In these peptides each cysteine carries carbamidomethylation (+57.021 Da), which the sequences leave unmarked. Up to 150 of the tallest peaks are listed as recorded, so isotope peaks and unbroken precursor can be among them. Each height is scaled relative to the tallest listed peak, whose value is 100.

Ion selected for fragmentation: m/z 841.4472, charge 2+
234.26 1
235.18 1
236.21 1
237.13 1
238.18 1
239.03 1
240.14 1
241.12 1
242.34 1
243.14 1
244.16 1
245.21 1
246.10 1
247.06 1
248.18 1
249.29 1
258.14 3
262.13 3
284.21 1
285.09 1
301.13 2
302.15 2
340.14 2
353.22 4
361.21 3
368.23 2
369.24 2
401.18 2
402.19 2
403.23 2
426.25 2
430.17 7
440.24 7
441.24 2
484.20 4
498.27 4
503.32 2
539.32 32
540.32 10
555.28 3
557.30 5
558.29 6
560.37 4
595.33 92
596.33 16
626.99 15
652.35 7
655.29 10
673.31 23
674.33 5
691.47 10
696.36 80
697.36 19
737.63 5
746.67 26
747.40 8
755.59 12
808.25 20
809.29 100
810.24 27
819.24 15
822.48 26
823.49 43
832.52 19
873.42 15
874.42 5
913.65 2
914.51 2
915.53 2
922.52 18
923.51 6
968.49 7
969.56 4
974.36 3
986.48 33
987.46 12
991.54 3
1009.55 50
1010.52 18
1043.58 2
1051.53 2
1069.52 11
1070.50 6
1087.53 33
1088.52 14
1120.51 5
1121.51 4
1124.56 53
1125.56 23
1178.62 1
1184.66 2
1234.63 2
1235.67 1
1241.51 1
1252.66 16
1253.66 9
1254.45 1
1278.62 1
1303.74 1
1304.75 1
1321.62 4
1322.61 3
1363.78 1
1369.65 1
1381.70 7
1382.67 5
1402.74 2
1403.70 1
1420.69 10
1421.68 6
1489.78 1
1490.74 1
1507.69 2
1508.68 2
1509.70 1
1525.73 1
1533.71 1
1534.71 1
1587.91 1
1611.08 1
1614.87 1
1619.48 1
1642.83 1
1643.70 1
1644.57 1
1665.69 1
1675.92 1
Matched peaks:
262.13  y2 +SR
361.21  y3 +V
498.27  y4 +H
595.33  y5 +P
696.36  y6 +T
809.29  y7 +I
922.52  y8 +L
1009.55  y9 +S
1124.56  y10 +D
1252.66  y11 +K
626.99  y11++
1381.70  y12 +E
691.47  y12++
755.59  y13++ +Q
430.17  b4
558.29  b5 +K
673.31  b6 +D
873.42  b8 +SL
986.48  b9 +I
1087.53  b10 +T
1321.62  b12 +PH
1420.69  b13 +V
1507.69  b14 +S
991.54  y9-H2O
1234.63  y11-H2O
655.29  b6-H2O
968.49  b9-H2O
1069.52  b10-H2O
402.19  a4
832.52  prec-H2O++
596.33  y5 isotope
674.33  b6 isotope
697.36  y6 isotope
810.24  y7 isotope
874.42  b8 isotope
923.51  y8 isotope
987.46  b9 isotope
1010.52  y9 isotope
1088.52  b10 isotope
1125.56  y10 isotope
1253.66  y11 isotope
1322.61  b12 isotope
1382.67  y12 isotope
1421.68  b13 isotope
1508.68  b14 isotope
Best hit: TAQEKDSLITPHVSR
Reliability: 0.99
Chemical formula: C71H120N22O25
Calculated monoisotopic mass: 1680.8795 Da
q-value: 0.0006
Neutral mass: 1680.880 Da
Stretches of unproven order: T1-A2

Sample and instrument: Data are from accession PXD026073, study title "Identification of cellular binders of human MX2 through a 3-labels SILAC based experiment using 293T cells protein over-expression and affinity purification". The sample was obtained from Homo sapiens. Sample conditions: strain: 293T; material: cell lysate; extract: streptavidin affinity purification. Proteins were proteolysed with trypsin. Spectra from LTQ Orbitrap Velos. Fragments were measured at unit resolution, so match them within 0.5 m/z.